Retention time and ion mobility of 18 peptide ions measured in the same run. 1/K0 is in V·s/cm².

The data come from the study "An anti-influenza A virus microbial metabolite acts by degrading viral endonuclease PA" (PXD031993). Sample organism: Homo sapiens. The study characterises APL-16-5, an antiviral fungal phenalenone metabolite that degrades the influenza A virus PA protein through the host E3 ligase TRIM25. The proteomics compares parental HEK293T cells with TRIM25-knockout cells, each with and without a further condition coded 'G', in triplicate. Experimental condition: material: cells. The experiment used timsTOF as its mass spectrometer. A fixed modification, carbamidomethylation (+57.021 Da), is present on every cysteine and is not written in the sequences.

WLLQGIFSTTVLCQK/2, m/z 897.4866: 85.5 min, 1/K0 1.142
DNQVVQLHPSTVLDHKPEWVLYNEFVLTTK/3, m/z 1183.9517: 75.0 min, 1/K0 1.187
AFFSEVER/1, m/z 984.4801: 35.5 min, 1/K0 1.173
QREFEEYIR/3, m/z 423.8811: 25.5 min, 1/K0 0.785
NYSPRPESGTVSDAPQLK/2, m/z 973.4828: 22.4 min, 1/K0 1.155
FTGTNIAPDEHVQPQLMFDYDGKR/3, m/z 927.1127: 52.6 min, 1/K0 1.058
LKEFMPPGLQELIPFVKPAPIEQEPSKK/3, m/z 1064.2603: 77.9 min, 1/K0 1.099
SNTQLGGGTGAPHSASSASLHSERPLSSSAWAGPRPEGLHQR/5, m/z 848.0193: 27.9 min, 1/K0 1.067
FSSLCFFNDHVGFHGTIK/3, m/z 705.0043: 56.7 min, 1/K0 0.942
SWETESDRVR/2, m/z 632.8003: 13.5 min, 1/K0 0.960
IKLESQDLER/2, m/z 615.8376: 20.5 min, 1/K0 0.963
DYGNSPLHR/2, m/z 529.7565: 12.7 min, 1/K0 0.860
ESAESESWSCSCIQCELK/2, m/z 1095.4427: 43.7 min, 1/K0 1.194
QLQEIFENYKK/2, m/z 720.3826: 35.5 min, 1/K0 1.042
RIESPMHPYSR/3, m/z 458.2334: 11.8 min, 1/K0 0.837
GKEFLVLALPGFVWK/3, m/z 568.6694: 84.1 min, 1/K0 0.829
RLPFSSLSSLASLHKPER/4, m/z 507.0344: 47.2 min, 1/K0 0.847
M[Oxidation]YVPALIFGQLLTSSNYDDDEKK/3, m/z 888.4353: 82.4 min, 1/K0 1.056